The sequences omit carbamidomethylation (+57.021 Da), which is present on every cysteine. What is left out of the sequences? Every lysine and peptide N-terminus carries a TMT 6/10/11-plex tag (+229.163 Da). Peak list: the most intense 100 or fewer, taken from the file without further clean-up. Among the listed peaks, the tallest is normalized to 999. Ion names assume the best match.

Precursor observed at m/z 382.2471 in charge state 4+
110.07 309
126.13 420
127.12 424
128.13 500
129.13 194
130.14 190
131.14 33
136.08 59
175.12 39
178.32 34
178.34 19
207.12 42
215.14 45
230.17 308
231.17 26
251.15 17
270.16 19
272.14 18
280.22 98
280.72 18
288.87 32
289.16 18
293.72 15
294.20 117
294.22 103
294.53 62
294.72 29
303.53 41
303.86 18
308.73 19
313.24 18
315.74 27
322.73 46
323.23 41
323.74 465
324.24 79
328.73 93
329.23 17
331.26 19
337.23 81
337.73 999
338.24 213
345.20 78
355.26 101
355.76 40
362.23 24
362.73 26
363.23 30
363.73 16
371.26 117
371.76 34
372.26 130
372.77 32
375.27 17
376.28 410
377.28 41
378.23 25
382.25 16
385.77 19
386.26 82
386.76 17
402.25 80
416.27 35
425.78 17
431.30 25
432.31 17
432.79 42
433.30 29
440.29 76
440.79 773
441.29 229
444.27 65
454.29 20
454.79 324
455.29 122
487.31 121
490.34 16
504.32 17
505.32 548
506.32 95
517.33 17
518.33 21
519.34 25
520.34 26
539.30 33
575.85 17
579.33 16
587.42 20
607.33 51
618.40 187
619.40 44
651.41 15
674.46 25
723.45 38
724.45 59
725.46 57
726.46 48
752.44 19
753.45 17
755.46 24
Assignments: 376.28: y1 +K; 505.32: y2 +E; 618.40: y3 +L; 755.46: y4 +H; 378.23: y4^2; 294.22: b1^2 +K; 674.46: b2 +S; 337.73: b2^2; 386.26: b3^2 +P; 454.79: b4^2 +H; 303.53: b4^3; 575.85: b6^2 +LE; 487.31: y2-H2O; 328.73: b2-H2O^2; 251.15: internal-HL; 110.07: imm. H; 230.17: intact tag; 126.13: reporter ion; 127.12: reporter ion; 128.13: reporter ion; 129.13: reporter ion; 130.14: reporter ion; 131.14: reporter ion; 231.17: intact tag iso1; 294.72: b1^2 iso1; 303.86: b4^3 iso1; 329.23: b2-H2O^2 iso1; 338.24: b2^2 iso1; 377.28: y1 iso1; 386.76: b3^2 iso1; 455.29: b4^2 iso1; 506.32: y2 iso1; 619.40: y3 iso1
Proposed peptides:
1) KSPHLEK, probability 99%
Mods: only the fixed ones | Mass error: -0.2 ppm | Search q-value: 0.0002 | From protein: RNA cytosine C(5)-methyltransferase NSUN2 (NSUN2, Q08J23) | Protein's organism: Homo sapiens | Neutral mass: 1524.959 Da

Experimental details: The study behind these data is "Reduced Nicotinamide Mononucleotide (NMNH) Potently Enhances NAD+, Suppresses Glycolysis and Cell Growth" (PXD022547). This sample is of Homo sapiens origin. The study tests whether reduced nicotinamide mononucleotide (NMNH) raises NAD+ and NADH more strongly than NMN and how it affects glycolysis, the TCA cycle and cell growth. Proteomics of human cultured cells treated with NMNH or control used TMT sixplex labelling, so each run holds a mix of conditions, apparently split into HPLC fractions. The sample: material: cultured cells. Protein digestion was performed with trypsin. Instrument used: Orbitrap Fusion Lumos. Fragmentation used: HCD.